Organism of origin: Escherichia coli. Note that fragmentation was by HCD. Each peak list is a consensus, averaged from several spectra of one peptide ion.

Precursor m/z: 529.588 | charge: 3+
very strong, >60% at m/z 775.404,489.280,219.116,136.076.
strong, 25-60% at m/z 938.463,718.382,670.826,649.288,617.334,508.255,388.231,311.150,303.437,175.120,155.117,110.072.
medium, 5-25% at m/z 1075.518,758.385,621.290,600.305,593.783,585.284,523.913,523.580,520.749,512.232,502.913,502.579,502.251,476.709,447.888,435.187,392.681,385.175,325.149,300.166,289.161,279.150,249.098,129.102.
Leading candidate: M(ox)VHQHYGTQTVNR (prob. 0.99)
Mods: oxidation on M1
Elemental formula: C66H103N23O21S
Calculated monoisotopic mass: 1585.7420 Da
Explained intensity: 77%
Order not fixed by the main ion series: M1-V2, H3-Q4
Peak identities: {"110.072": "imm(H)", "136.076": "imm(Y)", "175.120": "y1", "219.116": "a2", "289.161": "y2", "300.166": "y5-H2O^2+", "325.149": "b5^2+", "388.231": "y3", "435.187": "b7^2+", "476.709": "b8-H2O^2+", "489.280": "y4", "502.251": "internal VHQH", "508.255": "precursor-CH4SO^3+", "512.232": "b4", "523.580": "precursor-H2O^3+", "523.913": "precursor-NH3^3+", "585.284": "b5-CH4SO", "593.783": "y10-NH3^2+", "600.305": "y5-NH3", "617.334": "y5", "621.290": "a5", "649.288": "b5", "670.826": "y11^2+", "718.382": "y6", "758.385": "y7-NH3", "775.404": "y7", "938.463": "y8", "1075.518": "y9"}